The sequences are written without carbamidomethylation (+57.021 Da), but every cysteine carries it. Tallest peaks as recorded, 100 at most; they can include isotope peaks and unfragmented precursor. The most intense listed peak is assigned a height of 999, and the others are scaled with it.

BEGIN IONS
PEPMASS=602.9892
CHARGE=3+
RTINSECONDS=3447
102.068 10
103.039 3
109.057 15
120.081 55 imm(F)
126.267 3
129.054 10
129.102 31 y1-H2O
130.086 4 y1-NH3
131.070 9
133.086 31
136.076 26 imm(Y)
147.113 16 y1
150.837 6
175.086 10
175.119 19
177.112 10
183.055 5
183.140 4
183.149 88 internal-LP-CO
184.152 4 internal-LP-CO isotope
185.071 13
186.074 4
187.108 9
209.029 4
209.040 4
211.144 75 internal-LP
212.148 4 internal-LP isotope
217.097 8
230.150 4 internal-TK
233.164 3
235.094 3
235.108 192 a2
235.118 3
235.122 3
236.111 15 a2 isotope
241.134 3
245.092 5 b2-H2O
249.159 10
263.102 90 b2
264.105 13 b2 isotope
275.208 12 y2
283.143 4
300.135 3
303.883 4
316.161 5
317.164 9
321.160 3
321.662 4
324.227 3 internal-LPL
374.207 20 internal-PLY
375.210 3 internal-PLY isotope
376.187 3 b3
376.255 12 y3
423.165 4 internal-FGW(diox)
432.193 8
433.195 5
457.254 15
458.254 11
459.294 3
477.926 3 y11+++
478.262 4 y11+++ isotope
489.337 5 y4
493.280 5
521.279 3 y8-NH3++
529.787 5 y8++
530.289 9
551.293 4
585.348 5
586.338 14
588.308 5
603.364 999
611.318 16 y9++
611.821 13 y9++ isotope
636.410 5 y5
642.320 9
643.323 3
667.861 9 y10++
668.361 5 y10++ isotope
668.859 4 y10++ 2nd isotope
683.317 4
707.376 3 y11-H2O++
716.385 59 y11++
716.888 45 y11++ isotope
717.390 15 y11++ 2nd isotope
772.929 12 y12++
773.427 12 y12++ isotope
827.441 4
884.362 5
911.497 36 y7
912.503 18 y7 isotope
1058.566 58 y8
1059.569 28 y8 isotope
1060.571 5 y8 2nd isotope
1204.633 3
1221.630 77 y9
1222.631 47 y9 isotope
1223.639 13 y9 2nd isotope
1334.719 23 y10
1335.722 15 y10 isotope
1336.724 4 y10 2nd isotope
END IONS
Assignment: DFLPLYFGW(diox)FLTKK (90%)
PTMs: dioxidation on W9 | Molecular formula: C92H127N17O21 | Theoretical neutral mass: 1805.9392 Da | Precursor mass error: +3.6 ppm | Explained intensity: 48% | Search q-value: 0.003 | From protein: 2',3'-cyclic-nucleotide 3'-phosphodiesterase (CNP, P09543) | Location: 184-197 | Observed mass: 1805.946 Da | Order not fixed by the main ion series: D1-F2, G8-W9

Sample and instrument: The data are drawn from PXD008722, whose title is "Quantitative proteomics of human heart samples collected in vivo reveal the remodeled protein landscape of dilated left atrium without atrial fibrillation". Sample from Homo sapiens. Peptides were produced with trypsin as the protease. Spectra were acquired by HCD fragmentation; the instrument was Q Exactive.